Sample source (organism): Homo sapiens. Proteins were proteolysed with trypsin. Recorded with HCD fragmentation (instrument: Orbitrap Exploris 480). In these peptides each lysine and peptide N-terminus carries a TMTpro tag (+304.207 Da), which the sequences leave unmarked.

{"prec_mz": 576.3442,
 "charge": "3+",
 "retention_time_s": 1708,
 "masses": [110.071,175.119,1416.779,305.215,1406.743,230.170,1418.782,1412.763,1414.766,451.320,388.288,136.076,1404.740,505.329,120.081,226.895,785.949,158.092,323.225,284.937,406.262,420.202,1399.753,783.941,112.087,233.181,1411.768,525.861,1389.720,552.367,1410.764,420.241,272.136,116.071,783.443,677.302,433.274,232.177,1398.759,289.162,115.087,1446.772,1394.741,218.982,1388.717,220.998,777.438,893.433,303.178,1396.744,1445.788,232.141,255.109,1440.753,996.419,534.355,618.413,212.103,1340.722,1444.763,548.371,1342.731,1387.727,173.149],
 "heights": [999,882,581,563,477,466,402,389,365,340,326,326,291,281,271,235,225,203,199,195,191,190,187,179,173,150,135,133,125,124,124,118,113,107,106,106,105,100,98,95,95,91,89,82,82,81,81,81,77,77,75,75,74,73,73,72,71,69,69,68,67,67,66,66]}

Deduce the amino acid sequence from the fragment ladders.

Precursor m/z 576.3442 at 3+ works out to 1726.011 Da neutral mass.

The y ladder begins at 19.018 (water plus a proton) and is read from the C-terminus:
y1 175.119: +156.101 = R
y2 289.162: +114.043 = N
y3 420.202: +131.040 = M
y5 677.302: +257.100 = possibly A + W, or E + Q
Whole peptide (MH+) minus the last y ion: 1049.72 = a gap that this step does not resolve

b-ion ladder, read starting at the N-terminus, from a single proton (1.007):
b1 406.262: +405.255 = T with the terminal +304.21
b2 505.329: +99.067 = V
b3 618.413: +113.084 = L/I

Across the two ladders, b 618.413 to the complement of y 677.302: 432.31 = K(+304.21)

Result: TVLK(257.100 Da)MNR, incomplete where a mass is shown. L = Leu or Ile.

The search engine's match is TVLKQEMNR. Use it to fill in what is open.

QE weighs 257.101, for the gap of 257.100.
The peptide's calculated mass is 1726.006 Da.

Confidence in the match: very high
Fragment assignments: 112.087 R-NH3 immonium; 158.092 y1-NH3; 175.119 y1; 272.136 y2-NH3; 289.162 y2; 305.215 intact tag; 406.262 b1; 420.202 y3; 505.329 b2; 525.861 b4 2+; 618.413 b3; 677.302 y5